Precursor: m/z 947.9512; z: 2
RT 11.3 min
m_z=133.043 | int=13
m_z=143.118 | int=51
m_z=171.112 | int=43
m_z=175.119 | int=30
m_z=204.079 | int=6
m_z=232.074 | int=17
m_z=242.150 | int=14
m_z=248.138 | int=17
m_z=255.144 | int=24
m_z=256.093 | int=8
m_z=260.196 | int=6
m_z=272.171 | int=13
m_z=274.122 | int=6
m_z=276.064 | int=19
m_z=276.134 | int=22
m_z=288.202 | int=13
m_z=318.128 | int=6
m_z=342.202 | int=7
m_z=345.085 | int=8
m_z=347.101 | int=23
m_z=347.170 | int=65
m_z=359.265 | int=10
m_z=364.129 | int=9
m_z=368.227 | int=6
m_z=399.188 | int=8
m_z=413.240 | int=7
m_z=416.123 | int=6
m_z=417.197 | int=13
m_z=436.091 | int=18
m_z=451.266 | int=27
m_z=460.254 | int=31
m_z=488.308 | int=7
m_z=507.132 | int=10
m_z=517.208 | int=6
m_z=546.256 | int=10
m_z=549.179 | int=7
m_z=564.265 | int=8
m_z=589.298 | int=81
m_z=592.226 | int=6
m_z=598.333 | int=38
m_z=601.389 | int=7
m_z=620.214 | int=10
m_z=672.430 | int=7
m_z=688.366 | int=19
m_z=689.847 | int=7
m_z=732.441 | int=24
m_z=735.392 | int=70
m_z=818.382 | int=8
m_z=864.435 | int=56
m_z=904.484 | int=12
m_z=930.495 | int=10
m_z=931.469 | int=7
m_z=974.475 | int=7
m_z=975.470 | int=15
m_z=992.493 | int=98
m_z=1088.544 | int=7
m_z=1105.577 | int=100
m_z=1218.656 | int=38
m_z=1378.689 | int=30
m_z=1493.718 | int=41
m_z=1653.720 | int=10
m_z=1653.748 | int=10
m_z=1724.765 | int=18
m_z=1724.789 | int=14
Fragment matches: 175.119 = y1 +R | 288.202 = y2 +L | 451.266 = y3 +Y | 598.333 = y4 +F | 735.392 = y5 +H | 864.435 = y6 +E | 992.493 = y7 +Q | 1105.577 = y8 +L | 1218.656 = y9 +L | 1378.689 = y10 +C[Carbamidomethyl] | 689.847 = y10²⁺ | 1493.718 = y11 +D | 1653.748 = y12 +C[Carbamidomethyl] | 1724.789 = y13 +A | 171.112 = b2 +AV | 242.150 = b3 +A | 517.208 = b5 +C[Carbamidomethyl]D | 974.475 = y7-H2O | 975.470 = y7-NH3 | 1088.544 = y8-NH3 | 143.118 = a2 | 204.079 = int(AC[Carbamidomethyl]-CO) | 232.074 = int(AC[Carbamidomethyl]) | 274.122 = int(C[Carbamidomethyl]L) | 276.064 = int(C[Carbamidomethyl]D) | 347.101 = int(AC[Carbamidomethyl]D) | 436.091 = int(C[Carbamidomethyl]DC[Carbamidomethyl]) | 507.132 = int(AC[Carbamidomethyl]DC[Carbamidomethyl]) | 549.179 = int(C[Carbamidomethyl]DC[Carbamidomethyl]L) | 133.043 = imm(C(cam))
Candidate: AVAC[Carbamidomethyl]DC[Carbamidomethyl]LLQEHFYLR, firm, 99%
Modifications: carbamidomethylation on C4 and carbamidomethylation on C6 | Cleavages seen: 13 of 14

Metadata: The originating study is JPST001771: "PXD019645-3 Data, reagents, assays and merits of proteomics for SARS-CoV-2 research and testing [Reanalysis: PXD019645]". Proteolysis: trypsin. MS/MS acquired on Orbitrap Fusion Lumos.